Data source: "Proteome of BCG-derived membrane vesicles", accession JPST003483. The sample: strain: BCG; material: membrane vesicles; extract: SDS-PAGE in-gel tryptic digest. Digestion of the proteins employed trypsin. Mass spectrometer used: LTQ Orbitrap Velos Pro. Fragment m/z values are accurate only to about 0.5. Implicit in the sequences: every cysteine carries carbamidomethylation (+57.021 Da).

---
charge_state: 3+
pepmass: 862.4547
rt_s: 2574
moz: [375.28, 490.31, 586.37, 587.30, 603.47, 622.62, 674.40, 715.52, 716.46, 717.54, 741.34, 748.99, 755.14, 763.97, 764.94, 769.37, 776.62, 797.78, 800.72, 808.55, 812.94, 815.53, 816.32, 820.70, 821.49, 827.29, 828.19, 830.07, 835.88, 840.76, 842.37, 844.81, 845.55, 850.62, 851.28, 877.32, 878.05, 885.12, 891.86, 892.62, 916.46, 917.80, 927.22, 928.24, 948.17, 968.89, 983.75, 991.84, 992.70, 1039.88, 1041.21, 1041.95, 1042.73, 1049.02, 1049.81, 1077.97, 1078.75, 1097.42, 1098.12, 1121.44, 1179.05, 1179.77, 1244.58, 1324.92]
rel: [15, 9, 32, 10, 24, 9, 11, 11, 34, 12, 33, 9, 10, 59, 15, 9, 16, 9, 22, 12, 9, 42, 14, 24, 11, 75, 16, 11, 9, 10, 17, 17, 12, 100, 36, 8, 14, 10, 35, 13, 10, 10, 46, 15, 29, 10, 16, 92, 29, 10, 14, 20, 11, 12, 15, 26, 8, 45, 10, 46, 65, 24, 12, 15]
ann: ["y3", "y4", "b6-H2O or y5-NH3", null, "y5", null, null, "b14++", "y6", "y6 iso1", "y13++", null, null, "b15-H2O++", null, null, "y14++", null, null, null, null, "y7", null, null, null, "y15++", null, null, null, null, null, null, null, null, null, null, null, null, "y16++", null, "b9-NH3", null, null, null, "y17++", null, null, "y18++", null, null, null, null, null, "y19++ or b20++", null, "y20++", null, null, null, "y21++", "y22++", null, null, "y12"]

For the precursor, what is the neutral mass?
A neutral mass of 2584.342 Da follows from (m/z − 1.00728) × 3.

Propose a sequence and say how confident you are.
{"QTDSGDSLETARPADLLVLLDSLR": 0.99}

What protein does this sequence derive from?
UPF0749 protein Rv1825 (Rv1825, P9WFG3), residues 90 to 113.

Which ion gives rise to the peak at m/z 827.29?
Peak at m/z 827.29, assigned y15++: the last 15 residues (TARPADLLVLLDSLR), charge 2+.

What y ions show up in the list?
y3, y4, y5, y6, y7, y12, y13, y14, y15, y16, y17, y18, y20, y21 and y22.

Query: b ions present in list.
b14.